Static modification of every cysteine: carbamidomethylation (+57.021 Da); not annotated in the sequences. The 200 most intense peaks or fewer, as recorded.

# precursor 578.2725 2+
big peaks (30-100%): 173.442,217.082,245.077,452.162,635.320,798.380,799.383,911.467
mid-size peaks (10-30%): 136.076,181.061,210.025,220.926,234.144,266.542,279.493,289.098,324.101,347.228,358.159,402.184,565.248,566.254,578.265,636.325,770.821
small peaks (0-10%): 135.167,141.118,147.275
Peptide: DEIYCQISK
ID confidence: 0.99
Formula: C49H78N12O18S
Explained intensity: 69%
Bond coverage: 5 of 8
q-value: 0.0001
Taxon: Mus musculus
Residues the ladder does not order: D1-E2, C5-Q6, S8-K9
Annotation: 136.076: imm. Y, 217.082: a2+, 234.144: y2+, 245.077: b2+, 289.098: int. CQ, 324.101: int. YC, 347.228: y3+, 358.159: b3+, 452.162: int. YCQ, 635.320: y5+, 636.325: y5+ isotope, 798.380: y6+, 799.383: y6+ isotope, 911.467: y7+

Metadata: Sampled organism(s): Mus musculus. Sample details: material: testis lysate; treatment: SLX/SLXL1 antibody immunoprecipitation. Protease: trypsin. These are HCD spectra.